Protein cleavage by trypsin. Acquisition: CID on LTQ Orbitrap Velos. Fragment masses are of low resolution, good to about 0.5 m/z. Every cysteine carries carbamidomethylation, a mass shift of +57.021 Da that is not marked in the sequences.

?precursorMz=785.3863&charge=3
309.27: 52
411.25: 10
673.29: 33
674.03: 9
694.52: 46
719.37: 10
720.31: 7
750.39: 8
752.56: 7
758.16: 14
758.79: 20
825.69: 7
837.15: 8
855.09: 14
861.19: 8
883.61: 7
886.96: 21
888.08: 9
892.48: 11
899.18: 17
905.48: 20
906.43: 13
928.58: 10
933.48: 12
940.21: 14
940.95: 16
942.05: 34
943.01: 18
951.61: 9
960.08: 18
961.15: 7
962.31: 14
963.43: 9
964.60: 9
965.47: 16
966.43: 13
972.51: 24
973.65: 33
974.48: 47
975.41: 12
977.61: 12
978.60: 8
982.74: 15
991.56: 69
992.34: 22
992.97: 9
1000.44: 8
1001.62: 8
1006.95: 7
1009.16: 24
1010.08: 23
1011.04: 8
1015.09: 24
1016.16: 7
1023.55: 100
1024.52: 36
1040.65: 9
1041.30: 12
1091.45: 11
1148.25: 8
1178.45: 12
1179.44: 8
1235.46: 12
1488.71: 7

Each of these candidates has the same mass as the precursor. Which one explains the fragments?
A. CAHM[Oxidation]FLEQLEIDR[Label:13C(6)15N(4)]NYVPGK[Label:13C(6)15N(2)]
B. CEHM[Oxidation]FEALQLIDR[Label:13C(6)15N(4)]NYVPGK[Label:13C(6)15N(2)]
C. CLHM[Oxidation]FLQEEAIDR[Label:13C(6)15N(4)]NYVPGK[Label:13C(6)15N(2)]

(C)

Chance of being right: 0.99
Peak annotations: 309.27 y3, 411.25 b3, 694.52 y17+++ or b11++, 752.56 b12++, 825.69 y14++, 883.61 b14-H2O++, 892.48 b14++, 899.18 y15++, 972.51 y16++, 973.65 b15++, 1023.55 b16++, 1041.30 y17++